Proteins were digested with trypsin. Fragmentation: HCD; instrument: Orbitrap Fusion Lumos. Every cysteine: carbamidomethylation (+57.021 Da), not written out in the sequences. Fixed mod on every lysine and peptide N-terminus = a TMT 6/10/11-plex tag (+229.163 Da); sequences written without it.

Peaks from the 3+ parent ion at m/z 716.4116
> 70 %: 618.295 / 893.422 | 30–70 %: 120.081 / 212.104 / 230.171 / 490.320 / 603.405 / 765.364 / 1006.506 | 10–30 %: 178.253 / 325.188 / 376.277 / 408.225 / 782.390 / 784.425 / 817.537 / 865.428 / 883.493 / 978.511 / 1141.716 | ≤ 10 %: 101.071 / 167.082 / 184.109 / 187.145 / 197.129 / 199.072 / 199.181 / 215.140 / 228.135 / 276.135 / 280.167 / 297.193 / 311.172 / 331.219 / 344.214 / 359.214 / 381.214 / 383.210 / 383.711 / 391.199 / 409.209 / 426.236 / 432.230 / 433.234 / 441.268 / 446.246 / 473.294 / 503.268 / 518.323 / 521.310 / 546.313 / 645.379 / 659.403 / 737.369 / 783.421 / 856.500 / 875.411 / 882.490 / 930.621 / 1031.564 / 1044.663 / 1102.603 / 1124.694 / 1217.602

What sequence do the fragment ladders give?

Precursor m/z 716.4116 at 3+ works out to 2146.213 Da neutral mass.

y series from the C-terminal end, starting value H2O + H+ (19.018):
y1 376.277: +357.259 = K(+229.16)
y2 490.320: +114.043 = N
y3 603.405: +113.085 = L/I
y5 817.537: +214.132 = maybe L/I + T; order not shown
y6 930.621: +113.084 = L/I
y7 1044.663: +114.042 = N
y8 1141.716: +97.053 = P
Last y -> MH+ (whole peptide): 1005.50 = residues left unassigned

In the b series, reading runs from the N-terminus and begins at a proton (1.007):
b1 359.214: +358.207 = E with the terminal +229.16
b2 446.246: +87.032 = S
b3 503.268: +57.022 = G
b4 618.295: +115.027 = D
b5 765.364: +147.069 = F
b6 893.422: +128.058 = Q
b7 1006.506: +113.084 = L/I
b9 1217.602: +211.096 = maybe N + P; order not shown

What the steps support is ESGDFQLPNL<gap 214.132>LNK; they leave the rest open. Each L may be isoleucine.

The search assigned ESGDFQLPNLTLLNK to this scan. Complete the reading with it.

TL weighs 214.132, for the gap of 214.132.
Total: 2146.204 Da calculated, 2146.213 Da from the precursor.

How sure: 99%
Marked peaks:
m/z 101.07: imm. Q
m/z 120.08: imm. F
m/z 184.11: int PN-CO
m/z 187.15: int LT-CO
m/z 197.13: int LT-H2O
m/z 212.10: int PN
m/z 215.14: int LT
m/z 228.14: int NL
m/z 230.17: whole tag
m/z 276.14: int FQ
m/z 325.19: int LPN
m/z 331.22: a1
m/z 359.21: b1
m/z 376.28: y1
m/z 426.24: int PNLT
m/z 446.25: b2
m/z 473.29: y2-NH3
m/z 490.32: y2
m/z 503.27: b3
m/z 603.41: y3
m/z 618.30: b4
m/z 737.37: a5
m/z 765.36: b5
m/z 817.54: y5
m/z 865.43: a6
m/z 875.41: b6-H2O
m/z 893.42: b6
m/z 930.62: y6
m/z 978.51: a7
m/z 1006.51: b7
m/z 1044.66: y7
m/z 1124.69: y8-NH3
m/z 1141.72: y8
m/z 1217.60: b9